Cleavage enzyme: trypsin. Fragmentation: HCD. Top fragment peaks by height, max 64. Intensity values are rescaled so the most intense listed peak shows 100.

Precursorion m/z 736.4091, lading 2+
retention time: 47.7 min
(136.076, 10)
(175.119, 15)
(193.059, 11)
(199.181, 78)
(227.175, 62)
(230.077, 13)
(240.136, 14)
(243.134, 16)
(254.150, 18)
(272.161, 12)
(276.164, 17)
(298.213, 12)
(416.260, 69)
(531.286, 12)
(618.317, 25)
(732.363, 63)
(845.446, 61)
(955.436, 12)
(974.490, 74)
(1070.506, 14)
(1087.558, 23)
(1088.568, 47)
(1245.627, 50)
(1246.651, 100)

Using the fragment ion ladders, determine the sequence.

Precursor m/z 736.4091, charge 2+, neutral mass 1470.804 Da.

The y ions, taken from the C-terminus, build up from water plus a proton (19.018):
y1 175.119: +156.101 = R
y? 416.260: +241.141 = a gap that could be L/I + Q
y? 531.286: +115.026 = possibly D
y? 618.317: +87.031 = S
y? 732.363: +114.046 = N
y? 845.446: +113.083 = L/I
y? 974.490: +129.044 = E
y? 1087.558: +113.068 = L/I
y? 1245.627: +158.069 = a gap that could be A + S, or G + T
Remainder from the last y ion to MH+: 226.18 = possibly L/I + L/I

From these steps alone: [226.18][158.069]LELNS[115.026][241.141]R. Leu and Ile weigh the same, so both are written L.

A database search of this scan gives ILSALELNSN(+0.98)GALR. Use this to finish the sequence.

Gap 226.18 -> IL (226.168)
Gap 158.069 -> SA (158.069)
Gap 115.026 -> N(+0.98) (115.027)
Gap 241.141 -> GAL (241.143)
Its calculated mass is 1470.804 Da, and the precursor gives 1470.804.

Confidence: 0.98
Identified fragments: 175.119 is y1, 199.181 is a2, 227.175 is b2, 243.134 is int LE, 254.150 is int LSA-H2O, 272.161 is int LSA, 416.260 is y4, 531.286 is y5, 618.317 is y6, 732.363 is y7, 845.446 is y8, 974.490 is y9, 1087.558 is y10, 1245.627 is y12